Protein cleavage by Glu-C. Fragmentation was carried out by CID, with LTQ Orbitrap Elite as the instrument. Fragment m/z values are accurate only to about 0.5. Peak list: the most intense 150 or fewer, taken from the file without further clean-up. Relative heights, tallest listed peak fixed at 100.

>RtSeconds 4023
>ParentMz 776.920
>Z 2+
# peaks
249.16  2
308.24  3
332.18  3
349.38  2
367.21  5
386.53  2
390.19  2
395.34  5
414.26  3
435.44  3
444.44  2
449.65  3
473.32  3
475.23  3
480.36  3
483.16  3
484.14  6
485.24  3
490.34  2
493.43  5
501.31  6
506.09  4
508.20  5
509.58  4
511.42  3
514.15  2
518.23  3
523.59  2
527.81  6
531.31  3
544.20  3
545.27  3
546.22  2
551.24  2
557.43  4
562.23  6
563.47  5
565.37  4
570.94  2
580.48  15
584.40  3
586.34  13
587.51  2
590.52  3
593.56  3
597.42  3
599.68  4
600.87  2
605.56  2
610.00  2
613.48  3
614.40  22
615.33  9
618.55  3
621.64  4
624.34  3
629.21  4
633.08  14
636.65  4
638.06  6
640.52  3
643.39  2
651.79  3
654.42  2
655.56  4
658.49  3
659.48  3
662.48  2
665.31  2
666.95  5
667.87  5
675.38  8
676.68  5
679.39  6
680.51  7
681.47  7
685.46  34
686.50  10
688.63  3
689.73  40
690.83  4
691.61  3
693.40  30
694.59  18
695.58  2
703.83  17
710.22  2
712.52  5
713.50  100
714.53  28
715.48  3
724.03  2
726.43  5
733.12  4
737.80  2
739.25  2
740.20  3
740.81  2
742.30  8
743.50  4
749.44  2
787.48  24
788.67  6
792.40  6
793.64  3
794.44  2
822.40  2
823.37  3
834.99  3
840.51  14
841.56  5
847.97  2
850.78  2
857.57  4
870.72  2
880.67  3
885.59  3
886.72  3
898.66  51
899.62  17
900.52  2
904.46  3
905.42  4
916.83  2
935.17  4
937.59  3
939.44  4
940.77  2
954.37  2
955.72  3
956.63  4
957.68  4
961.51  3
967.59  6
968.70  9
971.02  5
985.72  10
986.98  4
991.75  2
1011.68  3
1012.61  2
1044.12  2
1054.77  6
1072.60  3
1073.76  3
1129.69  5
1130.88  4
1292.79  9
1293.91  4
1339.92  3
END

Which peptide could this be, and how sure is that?
GRLSSLVGKSSGYIE
Estimated probability: 98%
Other candidates: none in contention

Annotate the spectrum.
414.26 = b4; 473.32 = a5; 501.31 = b5; 586.34 = a6; 597.42 = b6-NH3; 614.40 = b6; 615.33 = b6 M+1; 713.50 = b7; 714.53 = b7 M+1; 840.51 = y8; 841.56 = y8 M+1; 898.66 = b9; 899.62 = b9 M+1; 968.70 = b10-NH3; 985.72 = b10; 1072.60 = b11; 1129.69 = b12; 1130.88 = b12 M+1; 1292.79 = b13; 1293.91 = b13 M+1

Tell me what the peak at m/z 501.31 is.
At m/z 501.31: b5, corresponding to the first 5 residues (GRLSS), charge 1+.

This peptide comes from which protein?
Putative nucleosome assembly protein C2D10.11C (SPBC2D10.11c, P78920), residues 71 to 85.

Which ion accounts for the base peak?
The peak at m/z 713.50 is b7: the first 7 residues (GRLSSLV), charge 1+.